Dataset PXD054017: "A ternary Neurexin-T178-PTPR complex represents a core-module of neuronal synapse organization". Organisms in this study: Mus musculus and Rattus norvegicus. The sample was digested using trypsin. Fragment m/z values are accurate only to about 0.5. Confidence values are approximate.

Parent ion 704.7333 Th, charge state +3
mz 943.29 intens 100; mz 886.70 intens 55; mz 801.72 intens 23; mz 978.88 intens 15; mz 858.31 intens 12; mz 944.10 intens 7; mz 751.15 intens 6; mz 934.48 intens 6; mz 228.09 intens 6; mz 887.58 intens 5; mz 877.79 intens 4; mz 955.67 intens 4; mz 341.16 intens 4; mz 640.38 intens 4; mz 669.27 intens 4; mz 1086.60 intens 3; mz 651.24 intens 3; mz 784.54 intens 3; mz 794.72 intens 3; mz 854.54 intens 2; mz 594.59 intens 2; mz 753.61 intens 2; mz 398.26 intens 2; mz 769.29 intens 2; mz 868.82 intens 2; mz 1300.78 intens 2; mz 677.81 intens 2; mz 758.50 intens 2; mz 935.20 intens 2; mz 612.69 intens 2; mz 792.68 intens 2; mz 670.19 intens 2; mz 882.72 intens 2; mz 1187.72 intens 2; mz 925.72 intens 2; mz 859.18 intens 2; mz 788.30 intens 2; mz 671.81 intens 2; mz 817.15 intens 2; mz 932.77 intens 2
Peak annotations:
m/z 640.38: y5
m/z 854.54: y7
m/z 955.67: y8
m/z 1086.60: y9
m/z 1187.72: y10
m/z 594.59: y10(2+)
m/z 1300.78: y11
m/z 751.15: y13(2+)
m/z 801.72: y14(2+)
m/z 858.31: y15(2+)
m/z 886.70: y16(2+)
m/z 943.29: y17(2+)
m/z 978.88: y18(2+)
m/z 228.09: b2
m/z 341.16: b3
m/z 398.26: b4
m/z 784.54: a8
Putative peptide: [+57.0215]-VALGITTVLTMTTINTHLR, 0.85
Share of listed intensity explained: 80%; Bonds covered: 12 of 18; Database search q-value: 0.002; Neutral mass: 2111.178 Da